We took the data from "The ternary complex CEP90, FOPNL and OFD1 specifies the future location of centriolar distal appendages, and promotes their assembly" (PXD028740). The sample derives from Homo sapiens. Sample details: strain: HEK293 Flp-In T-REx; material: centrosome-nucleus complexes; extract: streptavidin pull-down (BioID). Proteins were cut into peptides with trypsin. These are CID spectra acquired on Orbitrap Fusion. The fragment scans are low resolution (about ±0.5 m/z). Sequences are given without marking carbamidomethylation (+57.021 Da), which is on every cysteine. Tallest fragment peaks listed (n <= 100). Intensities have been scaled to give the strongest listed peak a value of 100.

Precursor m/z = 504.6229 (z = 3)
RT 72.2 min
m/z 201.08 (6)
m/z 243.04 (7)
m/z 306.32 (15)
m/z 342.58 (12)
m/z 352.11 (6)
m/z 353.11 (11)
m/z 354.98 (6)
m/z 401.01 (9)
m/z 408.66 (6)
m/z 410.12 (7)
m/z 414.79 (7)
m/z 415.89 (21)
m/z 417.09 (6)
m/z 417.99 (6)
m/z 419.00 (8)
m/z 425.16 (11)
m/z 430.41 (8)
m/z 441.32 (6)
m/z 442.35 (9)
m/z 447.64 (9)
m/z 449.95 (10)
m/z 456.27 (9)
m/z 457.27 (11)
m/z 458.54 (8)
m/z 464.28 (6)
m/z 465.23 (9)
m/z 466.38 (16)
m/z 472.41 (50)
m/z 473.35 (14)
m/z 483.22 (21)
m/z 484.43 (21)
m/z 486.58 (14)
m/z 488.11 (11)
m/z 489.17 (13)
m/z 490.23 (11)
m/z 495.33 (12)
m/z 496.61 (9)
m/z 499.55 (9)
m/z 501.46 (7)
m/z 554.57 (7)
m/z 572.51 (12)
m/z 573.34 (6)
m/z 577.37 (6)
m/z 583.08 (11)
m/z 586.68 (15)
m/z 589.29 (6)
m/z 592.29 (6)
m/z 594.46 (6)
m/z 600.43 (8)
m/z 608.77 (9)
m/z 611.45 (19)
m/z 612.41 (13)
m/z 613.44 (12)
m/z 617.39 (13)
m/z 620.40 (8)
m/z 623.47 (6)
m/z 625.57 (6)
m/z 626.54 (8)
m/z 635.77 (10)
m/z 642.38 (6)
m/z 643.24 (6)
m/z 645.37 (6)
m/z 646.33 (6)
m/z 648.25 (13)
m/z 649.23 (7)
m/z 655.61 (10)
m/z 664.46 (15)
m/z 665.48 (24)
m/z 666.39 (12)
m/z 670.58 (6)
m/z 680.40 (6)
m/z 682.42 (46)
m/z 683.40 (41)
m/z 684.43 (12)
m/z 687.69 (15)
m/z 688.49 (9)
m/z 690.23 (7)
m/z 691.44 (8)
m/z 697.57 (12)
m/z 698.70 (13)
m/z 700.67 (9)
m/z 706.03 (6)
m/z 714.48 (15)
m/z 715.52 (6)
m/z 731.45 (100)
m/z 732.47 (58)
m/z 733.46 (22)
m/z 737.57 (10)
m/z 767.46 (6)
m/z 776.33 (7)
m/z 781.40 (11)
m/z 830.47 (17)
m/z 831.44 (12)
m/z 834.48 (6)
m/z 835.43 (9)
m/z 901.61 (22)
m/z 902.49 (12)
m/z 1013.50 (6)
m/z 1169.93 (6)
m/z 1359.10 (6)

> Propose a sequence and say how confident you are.
QQLLQAVNQQLTK
Certainty: 99%

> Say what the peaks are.
415.89 y7++; 465.23 b4-H2O; 483.22 b4; 611.45 b5; 617.39 y5; 682.42 b6; 731.45 y6; 732.47 y6 isotope; 781.40 b7; 830.47 y7; 831.44 y7 isotope; 901.61 y8; 902.49 y8 isotope

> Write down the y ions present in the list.
y5, y6, y7 and y8.

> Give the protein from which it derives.
Kinectin (KTN1, Q86UP2), residues 1336 to 1348.

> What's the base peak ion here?
Peak m/z 731.45 -> y6: the last 6 residues (NQQLTK), charge 1+.

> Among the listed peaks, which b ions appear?
b4, b5, b6 and b7.